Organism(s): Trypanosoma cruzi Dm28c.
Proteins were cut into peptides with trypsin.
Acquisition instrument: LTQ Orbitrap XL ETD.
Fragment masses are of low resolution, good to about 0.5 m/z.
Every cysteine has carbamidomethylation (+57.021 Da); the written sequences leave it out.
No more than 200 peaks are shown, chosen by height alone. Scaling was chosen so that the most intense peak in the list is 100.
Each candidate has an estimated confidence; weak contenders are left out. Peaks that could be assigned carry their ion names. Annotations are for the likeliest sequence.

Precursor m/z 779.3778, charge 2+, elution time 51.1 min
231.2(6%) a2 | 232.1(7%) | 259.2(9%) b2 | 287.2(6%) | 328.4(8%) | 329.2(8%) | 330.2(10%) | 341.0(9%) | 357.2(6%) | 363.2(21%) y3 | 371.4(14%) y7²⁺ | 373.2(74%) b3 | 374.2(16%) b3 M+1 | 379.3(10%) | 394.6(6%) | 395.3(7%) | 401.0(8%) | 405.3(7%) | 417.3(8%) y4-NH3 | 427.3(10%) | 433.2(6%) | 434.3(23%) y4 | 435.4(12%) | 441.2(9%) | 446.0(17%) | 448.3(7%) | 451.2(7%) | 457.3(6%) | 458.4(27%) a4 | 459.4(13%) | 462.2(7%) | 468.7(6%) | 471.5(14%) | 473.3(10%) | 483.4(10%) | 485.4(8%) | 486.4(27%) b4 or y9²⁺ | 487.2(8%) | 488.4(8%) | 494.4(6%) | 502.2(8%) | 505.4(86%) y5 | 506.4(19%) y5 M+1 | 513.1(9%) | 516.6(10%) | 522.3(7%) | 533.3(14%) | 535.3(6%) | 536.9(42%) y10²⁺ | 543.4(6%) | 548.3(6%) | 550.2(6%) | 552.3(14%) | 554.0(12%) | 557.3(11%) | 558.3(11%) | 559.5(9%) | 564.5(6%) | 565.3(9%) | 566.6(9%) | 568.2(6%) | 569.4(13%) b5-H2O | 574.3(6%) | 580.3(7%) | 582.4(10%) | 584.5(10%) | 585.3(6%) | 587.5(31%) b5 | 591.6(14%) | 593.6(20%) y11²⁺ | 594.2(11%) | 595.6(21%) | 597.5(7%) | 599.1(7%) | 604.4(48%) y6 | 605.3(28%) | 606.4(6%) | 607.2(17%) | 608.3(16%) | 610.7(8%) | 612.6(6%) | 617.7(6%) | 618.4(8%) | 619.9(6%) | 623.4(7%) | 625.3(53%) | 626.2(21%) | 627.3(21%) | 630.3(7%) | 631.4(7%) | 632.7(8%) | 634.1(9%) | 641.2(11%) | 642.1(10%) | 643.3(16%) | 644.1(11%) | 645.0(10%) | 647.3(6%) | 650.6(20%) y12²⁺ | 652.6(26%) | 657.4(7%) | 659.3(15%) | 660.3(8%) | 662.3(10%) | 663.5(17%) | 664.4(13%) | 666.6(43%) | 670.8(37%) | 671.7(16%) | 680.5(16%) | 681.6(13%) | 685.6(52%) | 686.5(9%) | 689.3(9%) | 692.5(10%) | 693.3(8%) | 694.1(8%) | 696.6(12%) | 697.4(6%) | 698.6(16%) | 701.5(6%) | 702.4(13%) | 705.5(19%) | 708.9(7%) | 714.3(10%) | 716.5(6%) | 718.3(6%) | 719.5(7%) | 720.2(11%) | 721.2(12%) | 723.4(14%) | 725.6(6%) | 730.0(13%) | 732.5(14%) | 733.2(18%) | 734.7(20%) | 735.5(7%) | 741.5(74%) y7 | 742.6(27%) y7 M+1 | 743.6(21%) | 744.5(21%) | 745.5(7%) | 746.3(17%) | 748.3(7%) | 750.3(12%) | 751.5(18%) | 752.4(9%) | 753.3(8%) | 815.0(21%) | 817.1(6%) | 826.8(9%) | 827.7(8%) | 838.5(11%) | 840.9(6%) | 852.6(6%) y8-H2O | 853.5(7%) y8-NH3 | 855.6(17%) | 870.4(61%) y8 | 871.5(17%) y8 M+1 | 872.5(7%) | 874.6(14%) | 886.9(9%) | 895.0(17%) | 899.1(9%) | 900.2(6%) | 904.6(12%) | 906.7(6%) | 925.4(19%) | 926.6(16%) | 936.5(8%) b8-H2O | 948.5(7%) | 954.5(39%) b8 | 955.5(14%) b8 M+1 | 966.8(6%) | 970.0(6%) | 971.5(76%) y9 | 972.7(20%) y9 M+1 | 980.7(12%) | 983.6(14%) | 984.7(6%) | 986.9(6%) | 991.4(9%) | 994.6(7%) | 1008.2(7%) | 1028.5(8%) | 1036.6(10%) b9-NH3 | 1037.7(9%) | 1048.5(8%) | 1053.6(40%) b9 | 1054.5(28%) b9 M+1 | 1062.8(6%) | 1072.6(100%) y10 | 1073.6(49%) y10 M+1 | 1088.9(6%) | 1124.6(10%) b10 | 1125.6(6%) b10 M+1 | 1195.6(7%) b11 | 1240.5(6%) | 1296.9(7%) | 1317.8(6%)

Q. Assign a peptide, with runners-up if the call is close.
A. (pyro)-QFNITTEHVAAMGR
Probability correct: 99%